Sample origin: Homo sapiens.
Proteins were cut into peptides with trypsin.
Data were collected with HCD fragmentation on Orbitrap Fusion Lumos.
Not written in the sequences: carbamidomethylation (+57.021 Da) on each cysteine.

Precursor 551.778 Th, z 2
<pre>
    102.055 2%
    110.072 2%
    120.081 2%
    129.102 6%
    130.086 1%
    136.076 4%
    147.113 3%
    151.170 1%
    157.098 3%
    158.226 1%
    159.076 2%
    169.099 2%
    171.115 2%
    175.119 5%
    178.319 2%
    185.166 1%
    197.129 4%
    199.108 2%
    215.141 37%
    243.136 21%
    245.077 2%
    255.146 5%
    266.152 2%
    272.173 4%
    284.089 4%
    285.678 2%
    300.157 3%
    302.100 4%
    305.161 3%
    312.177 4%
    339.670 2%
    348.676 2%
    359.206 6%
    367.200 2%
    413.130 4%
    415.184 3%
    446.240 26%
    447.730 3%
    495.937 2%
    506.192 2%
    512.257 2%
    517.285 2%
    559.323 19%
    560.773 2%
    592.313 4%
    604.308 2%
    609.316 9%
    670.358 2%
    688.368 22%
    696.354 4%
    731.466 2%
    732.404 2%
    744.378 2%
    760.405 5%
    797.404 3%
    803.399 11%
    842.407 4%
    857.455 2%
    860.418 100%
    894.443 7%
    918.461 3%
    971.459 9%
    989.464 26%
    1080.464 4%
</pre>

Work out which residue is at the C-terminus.
Arginine, written R.

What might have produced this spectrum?
LEGDQ(deam)ISSPR
Confidence: confident, 99%

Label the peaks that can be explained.
* 102.06 = imm E
* 175.12 = y1
* 215.14 = a2
* 243.14 = b2
* 245.08 = internal DQ(deam)
* 255.15 = y2-NH3
* 272.17 = y2
* 284.09 = internal EGD-H2O
* 300.16 = b3
* 302.10 = internal EGD
* 359.21 = y3
* 415.18 = b4
* 446.24 = y4
* 559.32 = y5
* 670.36 = y6-H2O
* 688.37 = y6
* 803.40 = y7
* 842.41 = y8-H2O
* 860.42 = y8
* 971.46 = y9-H2O
* 989.46 = y9

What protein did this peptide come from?
Uridine phosphorylase 1 (UPP1, Q16831), residues 276 to 285.

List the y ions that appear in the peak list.
y1, y2, y3, y4, y5, y6, y7, y8 and y9.

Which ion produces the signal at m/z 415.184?
The peak at m/z 415.184 is b4: the first 4 residues (LEGD), charge 1+.